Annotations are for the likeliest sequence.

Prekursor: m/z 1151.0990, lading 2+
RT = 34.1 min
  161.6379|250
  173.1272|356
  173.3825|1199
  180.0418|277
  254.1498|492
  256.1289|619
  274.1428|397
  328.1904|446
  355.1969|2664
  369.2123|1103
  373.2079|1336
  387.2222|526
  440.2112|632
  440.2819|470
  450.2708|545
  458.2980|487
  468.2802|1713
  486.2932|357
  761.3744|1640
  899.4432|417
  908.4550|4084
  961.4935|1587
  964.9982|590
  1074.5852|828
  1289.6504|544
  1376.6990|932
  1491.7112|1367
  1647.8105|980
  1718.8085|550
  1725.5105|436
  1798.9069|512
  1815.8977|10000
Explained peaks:
  173.1272 a2
  254.1498 b3-H2O
  355.1969 b4-H2O
  373.2079 b4
  387.2222 int(TATI)
  440.2112 int(PAGVD)
  458.2980 a5
  468.2802 b5-H2O
  486.2932 b5
  761.3744 y7
  899.4432 y18-H2O++
  908.4550 y18++
  961.4935 y9
  964.9982 y19++
  1074.5852 y10
  1289.6504 y12
  1376.6990 y13
  1491.7112 y14
  1647.8105 y16
  1798.9069 y18-NH3
  1815.8977 y18
Rank 1: VTATIPAGVDSSQLSIGSEEAIR - very likely, 90%
Formula: C97H165N27O37; Theoretical neutral mass: 2300.1860 Da; Error: -1.1 ppm; Share of listed intensity explained: 84%; Protein: Molybdopterin molybdenumtransferase (moeA, A0A0D8FYS6); Location: 71-93; Organism: Ferrimicrobium acidiphilum

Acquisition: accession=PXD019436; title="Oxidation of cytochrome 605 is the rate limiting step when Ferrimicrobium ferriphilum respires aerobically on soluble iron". Species of origin: Ferrimicrobium acidiphilum DSM 19497. Experimental condition: strain: DSM 19497; material: cells. Protease for the digest: trypsin. The fragmentation method was HCD, and the measurements were made on Orbitrap Fusion.